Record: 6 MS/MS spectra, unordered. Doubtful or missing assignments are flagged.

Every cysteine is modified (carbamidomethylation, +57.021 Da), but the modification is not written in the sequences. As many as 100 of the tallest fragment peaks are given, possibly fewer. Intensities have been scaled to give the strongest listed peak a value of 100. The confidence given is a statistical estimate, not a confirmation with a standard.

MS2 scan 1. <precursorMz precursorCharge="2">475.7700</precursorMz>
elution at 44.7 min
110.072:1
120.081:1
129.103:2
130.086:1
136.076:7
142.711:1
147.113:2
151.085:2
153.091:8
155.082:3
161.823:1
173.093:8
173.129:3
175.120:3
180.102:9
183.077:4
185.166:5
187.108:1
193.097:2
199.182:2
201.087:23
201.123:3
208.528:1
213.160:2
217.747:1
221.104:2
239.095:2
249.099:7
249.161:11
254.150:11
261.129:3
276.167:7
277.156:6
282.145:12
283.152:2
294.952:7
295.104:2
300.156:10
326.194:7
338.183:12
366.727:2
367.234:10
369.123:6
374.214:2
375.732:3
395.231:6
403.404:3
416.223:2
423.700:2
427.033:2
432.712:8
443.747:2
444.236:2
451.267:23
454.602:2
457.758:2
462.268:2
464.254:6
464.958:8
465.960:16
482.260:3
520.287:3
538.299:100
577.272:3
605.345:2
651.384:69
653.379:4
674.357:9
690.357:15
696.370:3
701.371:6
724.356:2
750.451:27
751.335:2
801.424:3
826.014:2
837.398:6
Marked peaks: y1 +R 175.120, y2 +Y 338.183, y3 +L 451.267, y4 +S 538.299, y5 +L 651.384, y5²⁺ 326.194, y6 +V 750.451, y6²⁺ 375.732, b2 +EA 201.087, b3 +V 300.156, y4-H2O 520.287, y6-H2O²⁺ 366.727, b2-H2O 183.077, b3-H2O 282.145, b4-H2O 395.231, b5-H2O 482.260, a2 173.093, LS-CO internal 173.129, VL-CO internal 185.166, LS internal 201.123, VL internal 213.160, LY-CO internal 249.161, LY internal 277.156, Y immonium 136.076
Proposed sequence: EAVLSLYR [0.80]; or AQ(deam)VLSLYR [0.10]
More than one peptide fits the precursor and some of the fragments.

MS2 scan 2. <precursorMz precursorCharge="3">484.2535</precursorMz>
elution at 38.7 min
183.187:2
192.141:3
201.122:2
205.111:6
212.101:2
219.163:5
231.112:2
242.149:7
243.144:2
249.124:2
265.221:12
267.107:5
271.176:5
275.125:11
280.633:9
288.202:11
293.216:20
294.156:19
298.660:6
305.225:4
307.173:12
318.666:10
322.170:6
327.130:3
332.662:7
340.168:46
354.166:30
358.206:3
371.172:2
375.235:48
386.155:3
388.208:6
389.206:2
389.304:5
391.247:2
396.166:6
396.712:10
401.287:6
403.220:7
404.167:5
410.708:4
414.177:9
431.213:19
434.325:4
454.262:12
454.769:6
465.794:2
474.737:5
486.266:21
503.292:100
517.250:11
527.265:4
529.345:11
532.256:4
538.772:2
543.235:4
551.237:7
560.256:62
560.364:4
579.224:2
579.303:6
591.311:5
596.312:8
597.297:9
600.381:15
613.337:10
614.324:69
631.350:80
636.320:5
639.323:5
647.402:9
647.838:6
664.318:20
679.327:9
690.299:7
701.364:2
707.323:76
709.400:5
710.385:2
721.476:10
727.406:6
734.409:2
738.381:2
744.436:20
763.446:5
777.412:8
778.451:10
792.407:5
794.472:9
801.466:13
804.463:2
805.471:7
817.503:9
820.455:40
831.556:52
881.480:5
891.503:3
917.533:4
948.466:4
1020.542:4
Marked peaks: y2 +LR 288.202, y3 +S 375.235, y4 +Q 503.292, y5 +Q 631.350, y6 +L 744.436, y7 +F 891.503, y8 +E 1020.542, y9²⁺ +H 579.303, y10²⁺ +H 647.838, b2 +(carb)-LH 294.156, b3 +H 431.213, b4 +E 560.256, b4²⁺ 280.633, b5 +F 707.323, b5²⁺ 354.166, b6²⁺ +L 410.708, b7 +Q 948.466, b7²⁺ 474.737, b8²⁺ +Q 538.772, y2-NH3 271.176, y3-NH3 358.206, y4-NH3 486.266, y4-H2O²⁺ 243.144, y5-H2O 613.337, y5-NH3 614.324, y5-H2O²⁺ 307.173, y6-NH3 727.406, y10-NH3²⁺ 639.323, a3 403.220, a5 679.327, SL internal 201.122, LQ internal 242.149, HE internal 267.107, HH internal 275.125, HHE-H2O internal 386.155, HEF-H2O internal 396.166, HHE internal 404.167, HEF internal 414.177, HHEF internal 551.237
Proposed sequence: (carb)-LHHEFLQQSLR [0.99]
Precursor error: -6.2 ppm; Order not fixed by the main ion series: L10-R11

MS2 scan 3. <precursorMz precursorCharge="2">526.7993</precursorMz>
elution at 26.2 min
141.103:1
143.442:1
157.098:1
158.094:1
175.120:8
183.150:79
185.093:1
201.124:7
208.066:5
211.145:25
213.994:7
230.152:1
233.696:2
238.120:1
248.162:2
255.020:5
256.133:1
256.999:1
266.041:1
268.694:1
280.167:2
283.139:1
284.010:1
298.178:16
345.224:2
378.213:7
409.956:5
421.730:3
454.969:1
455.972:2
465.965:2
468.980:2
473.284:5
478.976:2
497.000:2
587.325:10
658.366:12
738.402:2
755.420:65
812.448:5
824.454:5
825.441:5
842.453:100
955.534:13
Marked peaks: y1 +R 175.120, y3 +GI 345.224, y4 +Q 473.284, y5 +N 587.325, y6 +A 658.366, y7 +P 755.420, y7²⁺ 378.213, y8 +S 842.453, y8²⁺ 421.730, y9 +I 955.534, b2 +PI 211.145, b3 +S 298.178, y1-NH3 158.094, b3-H2O 280.167, a2 183.150, SP-CO internal 157.098, SP internal 185.093, IS internal 201.124, SPA-H2O internal 238.120, SPA internal 256.133, PAN internal 283.139
Proposed sequence: PISPANQGIR [0.99]
Precursor error: +6.3 ppm; Order not fixed by the main ion series: G8-I9

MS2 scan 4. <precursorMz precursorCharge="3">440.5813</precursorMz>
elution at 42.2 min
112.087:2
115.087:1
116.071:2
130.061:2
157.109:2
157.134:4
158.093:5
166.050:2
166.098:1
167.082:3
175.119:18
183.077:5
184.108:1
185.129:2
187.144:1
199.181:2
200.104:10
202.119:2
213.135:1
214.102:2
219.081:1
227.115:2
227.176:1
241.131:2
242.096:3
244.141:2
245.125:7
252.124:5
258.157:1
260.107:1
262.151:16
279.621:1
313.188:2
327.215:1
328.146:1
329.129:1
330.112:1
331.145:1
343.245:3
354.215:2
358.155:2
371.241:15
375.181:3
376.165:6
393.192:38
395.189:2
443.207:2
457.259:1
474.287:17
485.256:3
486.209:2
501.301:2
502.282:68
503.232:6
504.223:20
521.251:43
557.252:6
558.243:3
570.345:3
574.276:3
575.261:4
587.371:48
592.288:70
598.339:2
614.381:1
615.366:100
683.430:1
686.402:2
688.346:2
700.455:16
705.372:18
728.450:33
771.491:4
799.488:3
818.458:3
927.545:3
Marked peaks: y1 +R 175.119, y2 +S 262.151, y3 +M 393.192, y4 +Q 521.251, y5 +A 592.288, y6 +L 705.372, y7 +L 818.458, b2 +RT 258.157, b3 +L 371.241, b4 +M 502.282, b5 +L 615.366, b6 +L 728.450, b7 +A 799.488, b8 +Q 927.545, y1-H2O 157.109, y1-NH3 158.093, y2-H2O 244.141, y2-NH3 245.125, y3-H2O 375.181, y3-NH3 376.165, y4-NH3 504.223, y4-H2O²⁺ 252.124, y5-H2O 574.276, y5-NH3 575.261, y6-NH3 688.346, b2-NH3 241.131, b3-NH3 354.215, b4-NH3 485.256, b5-NH3 598.339, a3 343.245, a4 474.287, a5 587.371, a6 700.455, a7 771.491, LA-CO internal 157.134, LA internal 185.129, LL-CO internal 199.181, AQ internal 200.104, MS internal 219.081, LL internal 227.176, QM internal 260.107, LAQ internal 313.188, AQM internal 331.145, R-NH3 immonium 112.087
Proposed sequence: RTLMLLAQMSR [0.99]
Precursor error: +0.5 ppm; Order not fixed by the main ion series: R1-T2

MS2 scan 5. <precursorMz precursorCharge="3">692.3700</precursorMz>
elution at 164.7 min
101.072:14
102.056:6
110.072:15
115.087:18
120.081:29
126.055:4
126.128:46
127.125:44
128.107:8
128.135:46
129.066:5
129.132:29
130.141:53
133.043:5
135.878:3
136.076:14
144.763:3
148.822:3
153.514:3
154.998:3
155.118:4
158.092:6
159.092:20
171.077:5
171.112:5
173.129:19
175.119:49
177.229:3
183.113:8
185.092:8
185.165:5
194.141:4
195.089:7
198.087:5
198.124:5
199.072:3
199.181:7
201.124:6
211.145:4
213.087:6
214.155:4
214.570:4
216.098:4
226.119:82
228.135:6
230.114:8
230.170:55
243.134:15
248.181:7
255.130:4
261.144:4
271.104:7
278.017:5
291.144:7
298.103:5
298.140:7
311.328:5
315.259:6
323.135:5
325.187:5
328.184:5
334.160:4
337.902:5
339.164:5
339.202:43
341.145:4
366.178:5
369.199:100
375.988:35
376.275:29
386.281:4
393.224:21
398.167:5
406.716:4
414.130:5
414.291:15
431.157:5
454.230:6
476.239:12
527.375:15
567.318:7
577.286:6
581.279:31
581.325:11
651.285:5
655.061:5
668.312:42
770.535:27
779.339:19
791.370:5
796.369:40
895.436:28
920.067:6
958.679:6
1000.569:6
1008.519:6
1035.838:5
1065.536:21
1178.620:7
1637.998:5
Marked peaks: y1 +R 175.119, y3 +GH 369.199, y5 +PD 581.279, y5²⁺ 291.144, y6 +S 668.312, y7 +Q 796.369, y8 +V 895.436, y9 +L 1008.519, y10 +G 1065.536, y11 +L 1178.620, b2 +VT 201.124, y1-NH3 158.092, y6-NH3 651.285, y7-NH3 779.339, b2-H2O 183.113, b3-H2O 298.140, a2 173.129, PQL internal 339.202, DPQ internal 341.145, DPQL internal 454.230, PQLLE internal 581.325, Q immonium 101.072, E immonium 102.056, H immonium 110.072
Proposed sequence: VTDPQLLELGLVQSPDGHR selected as M+1 [0.90]
Order not fixed by the main ion series: V1-T2, D3-E8, P15-D16, G17-H18

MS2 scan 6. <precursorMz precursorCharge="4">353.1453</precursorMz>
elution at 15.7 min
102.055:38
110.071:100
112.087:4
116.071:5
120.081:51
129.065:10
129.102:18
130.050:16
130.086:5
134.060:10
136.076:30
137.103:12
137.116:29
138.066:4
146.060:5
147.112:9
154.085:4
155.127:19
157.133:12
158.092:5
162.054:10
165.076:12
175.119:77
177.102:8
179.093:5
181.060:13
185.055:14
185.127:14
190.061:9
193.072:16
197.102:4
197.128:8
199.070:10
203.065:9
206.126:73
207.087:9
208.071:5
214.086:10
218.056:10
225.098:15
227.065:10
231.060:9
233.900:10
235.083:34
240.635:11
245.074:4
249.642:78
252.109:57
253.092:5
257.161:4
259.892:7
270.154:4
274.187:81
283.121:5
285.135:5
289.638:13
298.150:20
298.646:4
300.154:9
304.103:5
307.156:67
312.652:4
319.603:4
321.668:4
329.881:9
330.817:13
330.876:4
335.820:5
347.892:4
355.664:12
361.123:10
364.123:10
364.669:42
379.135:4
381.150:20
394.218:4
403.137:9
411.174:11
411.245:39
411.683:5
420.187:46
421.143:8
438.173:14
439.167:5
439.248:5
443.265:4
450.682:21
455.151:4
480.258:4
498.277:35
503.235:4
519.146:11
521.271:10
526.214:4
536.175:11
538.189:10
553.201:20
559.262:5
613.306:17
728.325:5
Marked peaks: y1 +R 175.119, y2 +V 274.187, y3 +H 411.245, y3²⁺ 206.126, y4 +S 498.277, y4²⁺ 249.642, y5 +D 613.306, y5²⁺ 307.156, y6 +D 728.325, y6²⁺ 364.669, b2 +NH 252.109, b3 +E 381.150, b4 +G 438.173, b5 +D 553.201, y1-NH3 158.092, y2-NH3 257.161, y3-NH3 394.218, y4-H2O²⁺ 240.635, y5-H2O²⁺ 298.150, y5-NH3²⁺ 298.646, y6-H2O²⁺ 355.664, y7-H2O²⁺ 420.187, b2-NH3 235.083, b3-NH3 364.123, b4-NH3 421.143, b5-NH3 536.175, DS-H2O internal 185.055, SH-CO internal 197.102, DS internal 203.065, SH-H2O internal 207.087, SH internal 225.098, DE-H2O internal 227.065, DD internal 231.060, DE internal 245.074, DDSH internal 455.151, E immonium 102.055, H immonium 110.071, R-NH3 immonium 112.087
Proposed sequence: NHEGDEDDSHVR [0.99]
Precursor error: -5.8 ppm; Order not fixed by the main ion series: N1-H2

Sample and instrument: organism=Homo sapiens. Proteolytic enzyme: trypsin. Peptide fragmentation: HCD.